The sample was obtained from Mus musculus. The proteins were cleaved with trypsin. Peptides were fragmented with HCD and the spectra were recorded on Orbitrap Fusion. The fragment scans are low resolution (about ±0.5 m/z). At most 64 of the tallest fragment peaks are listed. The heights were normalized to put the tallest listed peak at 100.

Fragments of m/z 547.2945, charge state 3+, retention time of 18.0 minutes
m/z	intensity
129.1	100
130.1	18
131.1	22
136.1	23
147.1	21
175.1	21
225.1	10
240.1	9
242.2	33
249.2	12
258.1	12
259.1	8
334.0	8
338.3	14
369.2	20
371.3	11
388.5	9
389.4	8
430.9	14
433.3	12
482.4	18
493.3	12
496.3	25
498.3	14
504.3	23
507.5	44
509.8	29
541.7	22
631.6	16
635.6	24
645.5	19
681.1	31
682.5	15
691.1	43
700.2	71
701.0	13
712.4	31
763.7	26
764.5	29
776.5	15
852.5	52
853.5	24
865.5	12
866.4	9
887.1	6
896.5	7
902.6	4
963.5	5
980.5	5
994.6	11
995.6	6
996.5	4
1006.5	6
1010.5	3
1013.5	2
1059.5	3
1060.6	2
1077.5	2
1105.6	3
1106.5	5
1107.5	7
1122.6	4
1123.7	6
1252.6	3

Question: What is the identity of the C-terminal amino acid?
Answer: That is lysine (K).

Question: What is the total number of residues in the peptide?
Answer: The peptide has 13 residues.

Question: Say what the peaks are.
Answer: 129.1 is y1-H2O; 147.1 is y1; 225.1 is b2-NH3; 242.2 is b2; 258.1 is y2-H2O; 371.3 is b3; 388.5 is b6++; 433.3 is y7++; 496.3 is b8-H2O++; 498.3 is y8++; 509.8 is y12+++; 631.6 is y5; 635.6 is y10++; 691.1 is y11-H2O++; 700.2 is y11++; 763.7 is y12++; 865.5 is y7; 866.4 is y7 13C; 994.6 is y8; 995.6 is y8 13C; 1105.6 is y9-NH3; 1122.6 is y9; 1252.6 is y10-NH3

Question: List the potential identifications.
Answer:
- LKEFQESFKNIEK [99%]

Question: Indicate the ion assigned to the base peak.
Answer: The peak at m/z 129.1 is assigned to y1-H2O, which represents the last residue (K), charge 1+ after loss of water.